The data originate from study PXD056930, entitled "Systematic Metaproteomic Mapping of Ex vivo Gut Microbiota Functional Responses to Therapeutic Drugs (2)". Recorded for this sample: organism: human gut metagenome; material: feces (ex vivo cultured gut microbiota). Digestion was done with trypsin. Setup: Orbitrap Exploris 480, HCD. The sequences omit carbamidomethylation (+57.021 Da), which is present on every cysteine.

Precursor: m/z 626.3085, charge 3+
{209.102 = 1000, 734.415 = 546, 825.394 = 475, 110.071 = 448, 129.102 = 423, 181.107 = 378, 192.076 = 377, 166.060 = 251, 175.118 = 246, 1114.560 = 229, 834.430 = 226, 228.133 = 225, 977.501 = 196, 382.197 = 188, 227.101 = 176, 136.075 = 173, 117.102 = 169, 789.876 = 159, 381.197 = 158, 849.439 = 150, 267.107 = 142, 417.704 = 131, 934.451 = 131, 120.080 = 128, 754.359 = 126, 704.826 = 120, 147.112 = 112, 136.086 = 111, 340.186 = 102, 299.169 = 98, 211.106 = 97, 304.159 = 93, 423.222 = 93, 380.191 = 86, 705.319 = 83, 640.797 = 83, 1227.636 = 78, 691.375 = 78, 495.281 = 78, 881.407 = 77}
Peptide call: VQAAVQSMIDSGRTEER [0.99]
PTMs: none
Elemental formula: C75H129N25O29S
Matched intensity: 23%
Order not shown by the fragments: V1-Q2, S7-D10, S11-E15
Matched peaks:
m/z 175.118: y1
m/z 211.106: b2-NH3
m/z 228.133: b2
m/z 299.169: b3
m/z 304.159: y2
m/z 417.704: y7++
m/z 640.797: y11++
m/z 704.826: y12++
m/z 754.359: y13++
m/z 789.876: y14++
m/z 825.394: y15++